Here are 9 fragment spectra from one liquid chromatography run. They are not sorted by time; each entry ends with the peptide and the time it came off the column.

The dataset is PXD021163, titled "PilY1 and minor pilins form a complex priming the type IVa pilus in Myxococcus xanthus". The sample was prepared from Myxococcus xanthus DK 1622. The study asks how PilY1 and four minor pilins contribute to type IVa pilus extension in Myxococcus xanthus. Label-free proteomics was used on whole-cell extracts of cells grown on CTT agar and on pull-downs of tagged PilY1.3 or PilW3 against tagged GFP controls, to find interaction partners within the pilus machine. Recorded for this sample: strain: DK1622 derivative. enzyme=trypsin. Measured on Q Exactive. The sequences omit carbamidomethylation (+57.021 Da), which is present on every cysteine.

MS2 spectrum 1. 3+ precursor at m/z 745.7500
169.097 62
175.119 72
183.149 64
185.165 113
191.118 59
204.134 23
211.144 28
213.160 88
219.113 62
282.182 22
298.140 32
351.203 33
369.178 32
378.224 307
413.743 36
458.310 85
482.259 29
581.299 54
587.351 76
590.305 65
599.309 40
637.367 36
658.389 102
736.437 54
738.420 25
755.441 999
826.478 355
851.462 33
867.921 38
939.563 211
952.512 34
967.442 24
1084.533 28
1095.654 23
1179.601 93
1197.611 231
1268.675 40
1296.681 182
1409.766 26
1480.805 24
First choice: VLSVTHVDTSTGVLAPAEALVR - very strong, 99%
Ions assigned: 169.097 [internal AP]; 175.119 [y(1)]; 185.165 [a(2)]; 213.160 [b(2)]; 282.182 [b(3)-H2O]; 298.140 [internal PAE]; 369.178 [internal APAE]; 378.224 [y(7)++]; 413.743 [y(8)++]; 458.310 [y(4)]; 482.259 [internal PAEAL]; 587.351 [y(5)]; 590.305 [b(12)-H2O++]; 599.309 [b(12)++]; 637.367 [b(6)]; 658.389 [y(6)]; 736.437 [b(7)]; 738.420 [y(7)-NH3]; 755.441 [y(7)]; 826.478 [y(8)]; 851.462 [b(8)]; 939.563 [y(9)]; 952.512 [b(9)]; 1095.654 [y(11)]; 1179.601 [b(12)-H2O]; 1197.611 [b(12)]; 1296.681 [b(13)]; 1409.766 [b(14)]; 1480.805 [b(15)]
Recorded at 77.6 min

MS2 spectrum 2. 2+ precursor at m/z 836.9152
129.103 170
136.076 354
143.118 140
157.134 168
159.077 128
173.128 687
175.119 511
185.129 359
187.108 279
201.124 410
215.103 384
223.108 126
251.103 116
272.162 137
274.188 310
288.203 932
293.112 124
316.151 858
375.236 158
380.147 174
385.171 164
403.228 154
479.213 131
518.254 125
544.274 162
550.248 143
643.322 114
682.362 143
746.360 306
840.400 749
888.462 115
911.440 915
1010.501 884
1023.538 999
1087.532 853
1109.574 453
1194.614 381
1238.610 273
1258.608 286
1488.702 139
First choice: ALSYEVVAGQHDDLR - very strong, 99%
Ions assigned: 136.076 [imm Y]; 157.134 [a(2)]; 173.128 [internal LS-CO]; 175.119 [y(1)]; 185.129 [b(2)]; 201.124 [internal LS]; 223.108 [internal SY-CO]; 251.103 [internal SY]; 272.162 [b(3)]; 288.203 [y(2)]; 293.112 [internal YE]; 380.147 [internal SYE]; 403.228 [y(3)]; 479.213 [internal SYEV]; 518.254 [y(4)]; 840.400 [y(7)]; 911.440 [y(8)]; 1010.501 [y(9)]; 1109.574 [y(10)]; 1238.610 [y(11)]; 1488.702 [y(13)]
Recorded at 44.5 min

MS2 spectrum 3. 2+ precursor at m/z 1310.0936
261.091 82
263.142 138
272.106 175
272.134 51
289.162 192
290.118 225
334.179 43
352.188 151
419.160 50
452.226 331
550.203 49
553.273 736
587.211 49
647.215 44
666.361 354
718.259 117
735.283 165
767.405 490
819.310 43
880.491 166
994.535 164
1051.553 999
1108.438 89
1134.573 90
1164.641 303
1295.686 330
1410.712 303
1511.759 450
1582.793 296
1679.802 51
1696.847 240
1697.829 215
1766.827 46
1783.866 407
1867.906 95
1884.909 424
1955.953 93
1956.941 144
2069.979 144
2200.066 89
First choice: MSAMENATSNATDMIGNLTLTYNR - very strong, 99%
Ions assigned: 261.091 [internal ME]; 272.106 [b(3)-H2O]; 272.134 [y(2)-NH3]; 289.162 [y(2)]; 290.118 [b(3)]; 419.160 [internal SAME]; 452.226 [y(3)]; 550.203 [b(5)]; 553.273 [y(4)]; 647.215 [b(6)-NH3]; 666.361 [y(5)]; 718.259 [b(7)-NH3]; 735.283 [b(7)]; 767.405 [y(6)]; 819.310 [b(8)-NH3]; 880.491 [y(7)]; 994.535 [y(8)]; 1051.553 [y(9)]; 1108.438 [b(11)]; 1164.641 [y(10)]; 1295.686 [y(11)]; 1410.712 [y(12)]; 1511.759 [y(13)]; 1582.793 [y(14)]; 1679.802 [y(15)-NH3]; 1696.847 [y(15)]; 1766.827 [y(16)-NH3]; 1783.866 [y(16)]; 1867.906 [y(17)-NH3]; 1884.909 [y(17)]; 1955.953 [y(18)]; 1956.941 [y(18) iso1]; 2069.979 [y(19)]
Recorded at 89.8 min

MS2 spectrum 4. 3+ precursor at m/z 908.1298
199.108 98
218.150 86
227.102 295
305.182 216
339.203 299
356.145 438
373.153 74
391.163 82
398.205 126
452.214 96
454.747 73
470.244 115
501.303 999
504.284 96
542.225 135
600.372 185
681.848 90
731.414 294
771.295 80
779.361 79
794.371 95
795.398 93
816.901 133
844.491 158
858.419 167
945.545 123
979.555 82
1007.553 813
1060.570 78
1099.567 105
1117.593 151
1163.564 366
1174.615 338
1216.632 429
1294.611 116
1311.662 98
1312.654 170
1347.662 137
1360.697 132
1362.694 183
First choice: KDLATHELVPEEWGGDTIMVPVSAK - very strong, 99%
Ions assigned: 218.150 [y(2)]; 227.102 [b(2)-NH3]; 305.182 [y(3)]; 339.203 [b(3)-H2O]; 356.145 [internal PEE]; 373.153 [internal EWG]; 398.205 [b(7)++]; 454.747 [b(8)++]; 501.303 [y(5)]; 504.284 [b(9)++]; 542.225 [internal PEEW]; 600.372 [y(6)]; 681.848 [b(12)++]; 731.414 [y(7)]; 795.398 [b(7)]; 844.491 [y(8)]; 858.419 [y(16)++]; 945.545 [y(9)]; 979.555 [a(9)]; 1007.553 [b(9)]; 1060.570 [y(10)]; 1117.593 [y(11)]; 1174.615 [y(12)]; 1216.632 [b(11)-NH3]; 1360.697 [y(13)]; 1362.694 [b(12)]
Recorded at 74.4 min

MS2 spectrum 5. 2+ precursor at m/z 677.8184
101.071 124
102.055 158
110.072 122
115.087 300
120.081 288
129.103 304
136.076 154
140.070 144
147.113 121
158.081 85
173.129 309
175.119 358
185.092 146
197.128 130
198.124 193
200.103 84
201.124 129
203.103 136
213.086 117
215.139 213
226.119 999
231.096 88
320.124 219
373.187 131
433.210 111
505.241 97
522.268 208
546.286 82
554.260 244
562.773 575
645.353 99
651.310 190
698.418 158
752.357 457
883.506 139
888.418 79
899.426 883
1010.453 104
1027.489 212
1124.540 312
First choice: ETPQFTEAFER - very strong, 99%
Ions assigned: 101.071 [imm Q]; 102.055 [a(1)]; 120.081 [imm F]; 175.119 [y(1)]; 198.124 [internal PQ-CO]; 203.103 [a(2)]; 213.086 [b(2)-H2O]; 226.119 [internal PQ]; 231.096 [b(2)]; 373.187 [internal PQF]; 505.241 [y(4)-NH3]; 522.268 [y(4)]; 554.260 [y(9)-NH3++]; 562.773 [y(9)++]; 651.310 [y(5)]; 752.357 [y(6)]; 899.426 [y(7)]; 1010.453 [y(8)-NH3]; 1027.489 [y(8)]; 1124.540 [y(9)]
Recorded at 52.4 min

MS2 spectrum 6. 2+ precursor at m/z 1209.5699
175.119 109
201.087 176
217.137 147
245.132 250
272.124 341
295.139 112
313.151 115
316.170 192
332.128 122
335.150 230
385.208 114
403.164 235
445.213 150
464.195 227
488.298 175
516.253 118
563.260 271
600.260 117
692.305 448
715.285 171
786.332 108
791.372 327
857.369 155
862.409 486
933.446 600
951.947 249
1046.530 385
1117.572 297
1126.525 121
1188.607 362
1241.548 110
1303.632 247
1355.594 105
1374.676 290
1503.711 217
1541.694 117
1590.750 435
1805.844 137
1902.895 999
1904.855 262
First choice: LMAEAPSQSEADAALAAVEVECR - very strong, 99%
Ions assigned: 175.119 [y(1)]; 201.087 [internal AE]; 217.137 [a(2)]; 245.132 [b(2)]; 272.124 [internal AEA]; 295.139 [internal PSQ-H2O]; 313.151 [internal PSQ]; 316.170 [b(3)]; 332.128 [internal MAE]; 335.150 [y(2)]; 403.164 [internal MAEA]; 445.213 [b(4)]; 464.195 [y(3)]; 516.253 [b(5)]; 563.260 [y(4)]; 600.260 [internal PSQSEA]; 692.305 [y(5)]; 791.372 [y(6)]; 862.409 [y(7)]; 933.446 [y(8)]; 951.947 [y(18)++]; 1046.530 [y(9)]; 1117.572 [y(10)]; 1188.607 [y(11)]; 1303.632 [y(12)]; 1355.594 [b(14)-NH3]; 1374.676 [y(13)]; 1503.711 [y(14)]; 1590.750 [y(15)]; 1805.844 [y(17)]; 1902.895 [y(18)]
Recorded at 77.5 min

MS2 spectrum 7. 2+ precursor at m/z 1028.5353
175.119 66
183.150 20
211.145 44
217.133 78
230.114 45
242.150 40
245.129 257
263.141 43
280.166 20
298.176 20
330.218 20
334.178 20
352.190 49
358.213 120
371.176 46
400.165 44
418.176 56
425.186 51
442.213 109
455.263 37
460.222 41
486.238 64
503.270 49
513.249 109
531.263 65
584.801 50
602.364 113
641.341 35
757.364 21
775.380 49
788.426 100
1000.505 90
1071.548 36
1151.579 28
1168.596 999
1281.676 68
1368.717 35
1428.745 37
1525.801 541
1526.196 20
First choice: AASMGLPFIPAPDADVSGLAR - very strong, 99%
Ions assigned: 175.119 [y(1)]; 183.150 [internal LP-CO]; 211.145 [internal LP]; 217.133 [internal PF-CO]; 230.114 [b(3)]; 242.150 [internal GLA]; 245.129 [internal PF]; 358.213 [internal LPF]; 400.165 [b(5)-H2O]; 418.176 [b(5)]; 455.263 [internal PFIP]; 513.249 [b(6)-H2O]; 531.263 [b(6)]; 584.801 [y(12)++]; 602.364 [y(6)]; 641.341 [y(13)++]; 757.364 [b(8)-H2O]; 775.380 [b(8)]; 788.426 [y(8)]; 1000.505 [y(10)]; 1071.548 [y(11)]; 1151.579 [y(12)-NH3]; 1168.596 [y(12)]; 1281.676 [y(13)]; 1428.745 [y(14)]; 1525.801 [y(15)]
Recorded at 96.1 min

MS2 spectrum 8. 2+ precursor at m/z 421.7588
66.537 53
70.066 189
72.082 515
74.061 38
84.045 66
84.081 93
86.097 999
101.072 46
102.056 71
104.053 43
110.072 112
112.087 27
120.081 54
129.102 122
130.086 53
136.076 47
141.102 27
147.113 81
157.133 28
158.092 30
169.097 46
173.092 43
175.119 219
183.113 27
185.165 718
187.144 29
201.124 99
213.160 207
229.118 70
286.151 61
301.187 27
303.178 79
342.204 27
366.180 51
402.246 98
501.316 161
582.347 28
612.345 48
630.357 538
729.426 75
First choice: LVEVVQR - very strong, 99%
Ions assigned: 72.082 [imm V]; 84.045 [imm E-H2O]; 86.097 [imm L/I]; 101.072 [imm Q]; 102.056 [imm E]; 112.087 [imm R-NH3]; 158.092 [y(1)-NH3]; 175.119 [y(1)]; 185.165 [a(2)]; 201.124 [internal VE-CO]; 213.160 [b(2)]; 229.118 [internal VE]; 286.151 [y(2)-NH3]; 303.178 [y(2)]; 342.204 [b(3)]; 402.246 [y(3)]; 501.316 [y(4)]; 612.345 [y(5)-H2O]; 630.357 [y(5)]; 729.426 [y(6)]
Recorded at 23.6 min

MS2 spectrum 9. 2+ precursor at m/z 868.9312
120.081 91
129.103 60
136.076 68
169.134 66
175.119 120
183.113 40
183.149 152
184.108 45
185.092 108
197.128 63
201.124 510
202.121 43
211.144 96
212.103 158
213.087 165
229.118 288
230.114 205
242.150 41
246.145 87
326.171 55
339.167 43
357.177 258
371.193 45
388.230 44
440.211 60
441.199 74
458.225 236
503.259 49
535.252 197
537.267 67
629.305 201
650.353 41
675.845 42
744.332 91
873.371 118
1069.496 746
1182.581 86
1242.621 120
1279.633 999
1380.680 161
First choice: DLQTPLPVEDYYQR - very strong, 99%
Ions assigned: 136.076 [imm Y]; 169.134 [internal PV-CO]; 175.119 [y(1)]; 183.149 [internal PL-CO]; 197.128 [internal PV]; 201.124 [a(2)]; 211.144 [internal PL]; 212.103 [internal QT-H2O]; 229.118 [b(2)]; 230.114 [internal QT]; 242.150 [internal LQ]; 326.171 [internal PVE]; 339.167 [b(3)-H2O]; 357.177 [b(3)]; 440.211 [b(4)-H2O]; 441.199 [b(4)-NH3]; 458.225 [b(4)]; 535.252 [y(8)++]; 537.267 [b(5)-H2O]; 629.305 [y(4)]; 650.353 [b(6)-H2O]; 744.332 [y(5)]; 873.371 [y(6)]; 1069.496 [y(8)]; 1182.581 [y(9)]; 1279.633 [y(10)]; 1380.680 [y(11)]
Recorded at 67.7 min